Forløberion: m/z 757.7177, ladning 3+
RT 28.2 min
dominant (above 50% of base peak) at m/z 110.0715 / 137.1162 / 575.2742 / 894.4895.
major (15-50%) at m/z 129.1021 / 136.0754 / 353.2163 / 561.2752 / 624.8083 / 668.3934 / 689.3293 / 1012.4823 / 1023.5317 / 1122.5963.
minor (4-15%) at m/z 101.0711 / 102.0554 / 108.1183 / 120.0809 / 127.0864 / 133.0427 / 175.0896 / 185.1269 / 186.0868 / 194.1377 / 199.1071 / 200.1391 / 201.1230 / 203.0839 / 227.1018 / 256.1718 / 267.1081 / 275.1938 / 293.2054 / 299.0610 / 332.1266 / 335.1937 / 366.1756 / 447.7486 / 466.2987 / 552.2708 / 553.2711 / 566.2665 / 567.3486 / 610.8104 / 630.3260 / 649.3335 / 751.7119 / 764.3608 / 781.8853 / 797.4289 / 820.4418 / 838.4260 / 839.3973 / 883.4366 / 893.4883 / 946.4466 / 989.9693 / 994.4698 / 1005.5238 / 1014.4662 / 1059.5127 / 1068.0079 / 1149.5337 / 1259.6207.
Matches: {"K[Label:13C(6)15N(2)]GVSTLC[Carbamidomethyl]EEHVEPETTLPAR[Label:13C(6)15N(4)]": 0.99}
PTMs: a heavy SILAC label on K1, carbamidomethylation on C7 and a heavy SILAC label on R20
Elemental formula: C83[13C]12H157N21[15N]6O34S
Theoretical neutral mass: 2270.1332 Da
Precursor error: -0.8 ppm
Bonds covered: 16 of 19
Explained peaks:
* 185.1269 = y1
* 353.2163 = y3
* 466.2987 = y4
* 567.3486 = y5
* 668.3934 = y6
* 797.4289 = y7
* 894.4895 = y8
* 447.7486 = y8^2+
* 1023.5317 = y9
* 1122.5963 = y10
* 630.3260 = y11^2+
* 839.3973 = y14^2+
* 946.4466 = y16^2+
* 989.9693 = y17^2+
* 1068.0079 = y19^2+
* 194.1377 = b2
* 293.2054 = b3
* 883.4366 = b8
* 1012.4823 = b9
* 1149.5337 = b10
* 575.2742 = b10^2+
* 624.8083 = b11^2+
* 689.3293 = b12^2+
* 1005.5238 = y9-H2O
* 1059.5127 = y19-NH3^2+
* 275.1938 = b3-H2O
* 994.4698 = b9-H2O
* 566.2665 = b10-H2O^2+
* 751.7119 = prec-H2O^3+
* 199.1071 = EP-CO internal
* 227.1018 = EP internal
* 267.1081 = EH internal
* 366.1756 = EHV internal
* 102.0554 = immonium E
* 110.0715 = immonium H
* 133.0427 = immonium C(cam)

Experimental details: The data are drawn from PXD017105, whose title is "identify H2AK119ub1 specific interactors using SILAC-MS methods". Biological source: Homo sapiens. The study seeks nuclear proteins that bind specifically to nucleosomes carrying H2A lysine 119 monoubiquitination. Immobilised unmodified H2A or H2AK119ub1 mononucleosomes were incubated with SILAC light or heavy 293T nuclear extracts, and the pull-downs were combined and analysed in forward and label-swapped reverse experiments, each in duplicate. Experimental condition: strain: HEK293T; material: nuclear extract pull-down; extract: mononucleosome pull-down, in-gel digest; bait: H2AK119ub1 mononucleosome and unmodified H2A mononucleosome mixed. Protease used: trypsin. Tandem mass spectra were obtained on Q Exactive by means of HCD fragmentation.